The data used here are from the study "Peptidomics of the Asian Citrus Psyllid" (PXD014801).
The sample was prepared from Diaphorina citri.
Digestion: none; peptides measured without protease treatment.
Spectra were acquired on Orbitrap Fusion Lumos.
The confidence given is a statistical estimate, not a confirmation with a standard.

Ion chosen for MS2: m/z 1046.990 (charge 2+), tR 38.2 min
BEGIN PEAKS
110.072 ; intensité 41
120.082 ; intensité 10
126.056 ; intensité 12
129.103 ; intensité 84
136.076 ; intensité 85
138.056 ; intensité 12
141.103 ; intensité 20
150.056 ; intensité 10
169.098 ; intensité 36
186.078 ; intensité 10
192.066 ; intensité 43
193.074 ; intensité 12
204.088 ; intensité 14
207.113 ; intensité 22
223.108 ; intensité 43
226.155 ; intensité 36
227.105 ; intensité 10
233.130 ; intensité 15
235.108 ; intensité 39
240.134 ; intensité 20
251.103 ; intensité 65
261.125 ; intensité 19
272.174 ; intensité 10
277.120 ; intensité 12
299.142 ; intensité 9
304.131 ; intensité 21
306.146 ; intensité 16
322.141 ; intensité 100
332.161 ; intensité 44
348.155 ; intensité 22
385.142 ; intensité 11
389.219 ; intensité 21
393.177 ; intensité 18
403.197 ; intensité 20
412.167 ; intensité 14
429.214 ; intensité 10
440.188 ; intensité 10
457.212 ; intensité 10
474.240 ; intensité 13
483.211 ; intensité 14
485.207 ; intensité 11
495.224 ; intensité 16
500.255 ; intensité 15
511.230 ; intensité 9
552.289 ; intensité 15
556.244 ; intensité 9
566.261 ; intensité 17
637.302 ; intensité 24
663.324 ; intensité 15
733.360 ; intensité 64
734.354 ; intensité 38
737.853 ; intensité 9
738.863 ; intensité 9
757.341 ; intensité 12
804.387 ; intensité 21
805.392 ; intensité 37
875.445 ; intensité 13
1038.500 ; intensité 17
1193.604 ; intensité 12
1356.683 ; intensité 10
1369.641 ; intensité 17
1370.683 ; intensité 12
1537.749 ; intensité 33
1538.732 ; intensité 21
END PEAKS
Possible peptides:
1) SYAYAPAPYAYAAPKYYY, high, 99%
Mods: none | Chemical formula: C105H133N19O27 | Matched intensity: 47% | Bond coverage: 9 of 17 | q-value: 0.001 | Protein: Adhesive plaque matrix protein-like (LOC103514031, A0A1S4EHC4) | Order not fixed by the main ion series: S1-Y2, P6-A7, P8-A10, P14-Y18
Annotated peaks:
BEGIN PEAKS
110.072 ; intensité 41 [?]
120.082 ; intensité 10 [?]
126.056 ; intensité 12 [?]
129.103 ; intensité 84 [?]
136.076 ; intensité 85 [Y immonium]
138.056 ; intensité 12 [?]
141.103 ; intensité 20 [?]
150.056 ; intensité 10 [?]
169.098 ; intensité 36 [?]
186.078 ; intensité 10 [?]
192.066 ; intensité 43 [?]
193.074 ; intensité 12 [?]
204.088 ; intensité 14 [?]
207.113 ; intensité 22 [?]
223.108 ; intensité 43 [a2]
226.155 ; intensité 36 [?]
227.105 ; intensité 10 [?]
233.130 ; intensité 15 [?]
235.108 ; intensité 39 [?]
240.134 ; intensité 20 [internal APA]
251.103 ; intensité 65 [b2]
261.125 ; intensité 19 [?]
272.174 ; intensité 10 [?]
277.120 ; intensité 12 [?]
299.142 ; intensité 9 [?]
304.131 ; intensité 21 [b3-H2O]
306.146 ; intensité 16 [internal AYA]
322.141 ; intensité 100 [b3]
332.161 ; intensité 44 [internal YAP]
348.155 ; intensité 22 [?]
385.142 ; intensité 11 [?]
389.219 ; intensité 21 [internal PKY]
393.177 ; intensité 18 [?]
403.197 ; intensité 20 [?]
412.167 ; intensité 14 [?]
429.214 ; intensité 10 [internal PAPY]
440.188 ; intensité 10 [?]
457.212 ; intensité 10 [a4]
474.240 ; intensité 13 [?]
483.211 ; intensité 14 [?]
485.207 ; intensité 11 [b4]
495.224 ; intensité 16 [internal PYAY]
500.255 ; intensité 15 [internal PAPYA]
511.230 ; intensité 9 [?]
552.289 ; intensité 15 [internal PKYY]
556.244 ; intensité 9 [b5]
566.261 ; intensité 17 [internal PYAYA]
637.302 ; intensité 24 [internal PYAYAA]
663.324 ; intensité 15 [?]
733.360 ; intensité 64 [y5]
734.354 ; intensité 38 [?]
737.853 ; intensité 9 [?]
738.863 ; intensité 9 [?]
757.341 ; intensité 12 [?]
804.387 ; intensité 21 [y6]
805.392 ; intensité 37 [?]
875.445 ; intensité 13 [y7]
1038.500 ; intensité 17 [y8]
1193.604 ; intensité 12 [?]
1356.683 ; intensité 10 [?]
1369.641 ; intensité 17 [y11]
1370.683 ; intensité 12 [?]
1537.749 ; intensité 33 [y13]
1538.732 ; intensité 21 [?]
END PEAKS